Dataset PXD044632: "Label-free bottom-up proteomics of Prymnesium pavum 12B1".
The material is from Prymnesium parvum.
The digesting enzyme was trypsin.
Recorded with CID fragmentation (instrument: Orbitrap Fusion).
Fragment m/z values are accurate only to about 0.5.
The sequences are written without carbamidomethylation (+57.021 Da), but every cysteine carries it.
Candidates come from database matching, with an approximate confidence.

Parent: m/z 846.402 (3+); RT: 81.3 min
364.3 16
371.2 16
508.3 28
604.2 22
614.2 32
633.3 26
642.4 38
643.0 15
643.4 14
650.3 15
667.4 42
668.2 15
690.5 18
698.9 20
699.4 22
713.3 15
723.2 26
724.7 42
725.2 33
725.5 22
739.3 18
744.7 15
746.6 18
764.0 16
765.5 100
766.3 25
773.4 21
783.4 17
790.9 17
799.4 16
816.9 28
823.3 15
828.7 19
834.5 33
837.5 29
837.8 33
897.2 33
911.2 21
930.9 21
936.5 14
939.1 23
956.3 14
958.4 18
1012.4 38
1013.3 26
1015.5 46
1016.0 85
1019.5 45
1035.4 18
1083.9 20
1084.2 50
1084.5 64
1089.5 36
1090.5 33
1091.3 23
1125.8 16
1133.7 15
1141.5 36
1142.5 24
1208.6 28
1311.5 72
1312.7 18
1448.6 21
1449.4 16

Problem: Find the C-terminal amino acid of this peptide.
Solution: R, arginine.

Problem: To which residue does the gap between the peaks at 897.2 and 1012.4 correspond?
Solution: The gap comes to 115.2. The residue that fits is aspartate (D), residue mass 115.0.

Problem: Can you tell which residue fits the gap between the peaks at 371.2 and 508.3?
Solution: The peaks are 137.1 apart, matching histidine (H) with residue mass 137.1.

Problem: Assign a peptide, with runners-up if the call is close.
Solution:
#1 AAEVHGLQVLAHGIEDDDNNYTR (0.99)

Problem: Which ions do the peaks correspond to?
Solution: [(371.2, "b4+"), (508.3, "b5+"), (614.2, "b12++"), (642.4, "b13++"), (650.3, "y5-NH3+ or a7+"), (667.4, "y5+"), (668.2, "y5+ M+1"), (698.9, "b14++"), (723.2, "y19+++"), (724.7, "y12++"), (799.4, "y21+++"), (816.9, "y14++"), (897.2, "y7+"), (930.9, "y16++"), (1012.4, "y8+"), (1013.3, "y8+ M+1"), (1015.5, "y18++"), (1084.2, "y19++"), (1089.5, "b11+"), (1133.7, "y20++"), (1141.5, "y9+"), (1142.5, "y9+ M+1"), (1311.5, "y11+"), (1312.7, "y11+ M+1"), (1448.6, "y12+")]

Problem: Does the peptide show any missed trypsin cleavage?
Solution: None were missed.